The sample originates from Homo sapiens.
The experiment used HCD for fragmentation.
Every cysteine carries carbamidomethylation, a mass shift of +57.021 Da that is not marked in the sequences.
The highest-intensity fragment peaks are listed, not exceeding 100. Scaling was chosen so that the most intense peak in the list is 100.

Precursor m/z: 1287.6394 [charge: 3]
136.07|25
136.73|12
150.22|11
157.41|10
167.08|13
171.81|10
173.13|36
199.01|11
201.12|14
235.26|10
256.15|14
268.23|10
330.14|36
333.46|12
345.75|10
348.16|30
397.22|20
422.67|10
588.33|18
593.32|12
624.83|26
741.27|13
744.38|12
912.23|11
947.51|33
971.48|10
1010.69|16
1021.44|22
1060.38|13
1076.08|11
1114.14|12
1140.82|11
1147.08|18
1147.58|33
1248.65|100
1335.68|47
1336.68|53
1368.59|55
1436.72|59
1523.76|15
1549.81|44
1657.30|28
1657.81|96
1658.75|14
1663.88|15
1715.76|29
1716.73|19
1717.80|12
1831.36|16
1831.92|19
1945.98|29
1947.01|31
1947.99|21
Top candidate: TVPSYPGNTYTDTGLPSYPWILTSPGFPYVYHIR isolated at M+1
ID confidence: 40%
Also possible: TVPSYPGN(deam)TYTDTGLPSYPWILTSPGFPYVYHIR (confidence 20%)
A deamidated peptide is hard to tell from a heavier isotope of the unmodified one.
Measured neutral mass: 3859.896 Da (M+1 peak)
Peak annotations, assuming the first: 136.07 [immonium Y], 173.13 [a2], 201.12 [b2], 330.14 [int. PSY-H2O], 348.16 [int. PSY], 397.22 [int. PWI], 588.33 [y4], 624.83 [y10++], 947.51 [y7], 1147.08 [y19++], 1147.58 [y19++ 13C], 1248.65 [y10], 1335.68 [y11], 1336.68 [y11 13C], 1436.72 [y12], 1549.81 [y13]